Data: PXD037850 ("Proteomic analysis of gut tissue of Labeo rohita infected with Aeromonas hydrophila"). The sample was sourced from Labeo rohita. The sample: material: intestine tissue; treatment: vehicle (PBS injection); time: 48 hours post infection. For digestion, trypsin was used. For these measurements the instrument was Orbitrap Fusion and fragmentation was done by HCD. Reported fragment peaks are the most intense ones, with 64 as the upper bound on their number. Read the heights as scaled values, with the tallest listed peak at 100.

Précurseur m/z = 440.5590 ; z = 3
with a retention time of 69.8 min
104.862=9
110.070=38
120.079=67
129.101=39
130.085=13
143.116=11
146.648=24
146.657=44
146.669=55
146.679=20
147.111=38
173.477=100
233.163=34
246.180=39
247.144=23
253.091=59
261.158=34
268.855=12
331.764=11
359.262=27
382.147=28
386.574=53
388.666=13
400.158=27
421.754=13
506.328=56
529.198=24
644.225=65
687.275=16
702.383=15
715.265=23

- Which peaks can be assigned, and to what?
  110.070 Imm-H
120.079 Imm-F
129.101 y1-H2O
130.085 y1-NH3
147.111 y1
233.163 int FL-CO
246.180 y2
247.144 int VF
253.091 b2
261.158 int FL
359.262 y3
382.147 b3-H2O
400.158 b3
506.328 y4
529.198 b4
644.225 b5
715.265 b6

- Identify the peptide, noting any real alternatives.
  HDFEDAVFLVK
Est. probability: 99%